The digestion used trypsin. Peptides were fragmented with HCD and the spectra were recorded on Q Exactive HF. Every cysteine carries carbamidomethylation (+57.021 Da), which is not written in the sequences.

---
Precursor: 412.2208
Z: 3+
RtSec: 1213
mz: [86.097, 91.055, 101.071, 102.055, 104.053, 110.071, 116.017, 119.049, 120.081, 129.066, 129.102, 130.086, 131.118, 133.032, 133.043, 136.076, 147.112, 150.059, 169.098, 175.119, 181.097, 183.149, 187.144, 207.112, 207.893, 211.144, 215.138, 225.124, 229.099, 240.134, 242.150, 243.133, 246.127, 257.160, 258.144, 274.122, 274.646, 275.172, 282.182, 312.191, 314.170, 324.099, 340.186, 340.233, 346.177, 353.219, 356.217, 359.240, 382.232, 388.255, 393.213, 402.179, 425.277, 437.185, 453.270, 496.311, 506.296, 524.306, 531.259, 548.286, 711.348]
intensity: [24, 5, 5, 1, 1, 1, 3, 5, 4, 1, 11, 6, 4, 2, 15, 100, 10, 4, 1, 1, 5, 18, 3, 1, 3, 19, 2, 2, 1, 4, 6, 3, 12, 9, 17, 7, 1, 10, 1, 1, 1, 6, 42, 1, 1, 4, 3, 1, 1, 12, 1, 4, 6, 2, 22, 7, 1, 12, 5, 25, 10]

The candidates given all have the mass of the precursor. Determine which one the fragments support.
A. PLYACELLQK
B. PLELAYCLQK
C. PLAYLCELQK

Answer: B

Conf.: firm
Fragment assignments: y(1)+ at 147.112, y(2)+ at 275.172, y(3)+ at 388.255, y(4)+ at 548.286, y(4)++ at 274.646, y(5)+ at 711.348, b(2)+ at 211.144, b(3)+ at 340.186, b(4)+ at 453.270, b(5)+ at 524.306, y(1)-H2O+ at 129.102, y(1)-NH3+ at 130.086, y(2)-H2O+ at 257.160, y(2)-NH3+ at 258.144, y(4)-NH3+ at 531.259, b(5)-H2O+ at 506.296, a(2)+ at 183.149, a(3)+ at 312.191, a(4)+ at 425.277, a(5)+ at 496.311, int. LE-CO at 215.138, int. LE-H2O at 225.124, int. LQ at 242.150, int. LE at 243.133, int. CL-CO at 246.127, int. CL at 274.122, int. ELA at 314.170, int. YC at 324.099, int. LEL at 356.217, int. CLQ at 402.179, int. YCL at 437.185, imm(L/I) at 86.097, imm(Q) at 101.071, imm(E) at 102.055, imm(C(cam)) at 133.043, imm(Y) at 136.076